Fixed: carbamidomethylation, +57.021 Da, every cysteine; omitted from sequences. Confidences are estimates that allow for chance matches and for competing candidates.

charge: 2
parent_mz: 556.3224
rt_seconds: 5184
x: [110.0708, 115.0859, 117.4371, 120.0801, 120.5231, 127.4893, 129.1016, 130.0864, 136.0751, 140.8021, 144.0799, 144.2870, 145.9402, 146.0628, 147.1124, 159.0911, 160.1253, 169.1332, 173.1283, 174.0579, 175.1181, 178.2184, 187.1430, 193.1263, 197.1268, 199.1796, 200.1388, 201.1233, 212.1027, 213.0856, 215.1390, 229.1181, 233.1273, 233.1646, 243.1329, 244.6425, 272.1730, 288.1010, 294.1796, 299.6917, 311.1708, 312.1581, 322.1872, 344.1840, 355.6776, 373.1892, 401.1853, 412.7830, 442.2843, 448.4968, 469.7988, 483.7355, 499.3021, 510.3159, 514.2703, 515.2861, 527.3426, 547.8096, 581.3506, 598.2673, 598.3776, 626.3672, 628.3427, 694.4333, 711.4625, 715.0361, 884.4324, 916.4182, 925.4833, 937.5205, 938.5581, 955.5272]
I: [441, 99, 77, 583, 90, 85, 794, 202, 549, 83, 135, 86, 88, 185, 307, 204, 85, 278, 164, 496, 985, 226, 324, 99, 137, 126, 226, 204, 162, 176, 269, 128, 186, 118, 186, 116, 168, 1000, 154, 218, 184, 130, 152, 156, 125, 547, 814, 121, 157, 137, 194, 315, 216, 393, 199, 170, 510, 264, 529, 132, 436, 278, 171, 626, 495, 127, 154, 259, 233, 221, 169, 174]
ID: (ac)-MNILAPVRR [99%]
Calculated mass: 1110.6332 Da
Explained intensity: 45%
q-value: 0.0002
Taxon: Homo sapiens
Peaks accounted for: 175.1181 y1 +R | 527.3426 y4 +PVR | 598.3776 y5 +A | 299.6917 y5^2 | 711.4625 y6 +L | 412.7830 y7^2 +I | 469.7988 y8^2 +N | 174.0579 b1 +(ac)-M | 288.1010 b2 +N | 401.1853 b3 +I | 514.2703 b4 +L | 937.5205 b8 | 510.3159 y4-NH3 | 581.3506 y5-NH3 | 694.4333 y6-NH3 | 146.0628 a1 | 373.1892 a3 | 547.8096 p-NH3^2 | 169.1332 int(PV-CO) | 197.1268 int(PV)

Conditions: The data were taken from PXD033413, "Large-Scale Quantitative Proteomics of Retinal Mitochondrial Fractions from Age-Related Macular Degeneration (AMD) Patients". The sample under study is from Homo sapiens. Sample details: material: retinal pigment epithelium, organelle-enriched fraction; clinical group: no AMD (Minnesota Grading System stage 1). The digesting enzyme was trypsin. Tandem mass spectra were obtained on Orbitrap Fusion Lumos.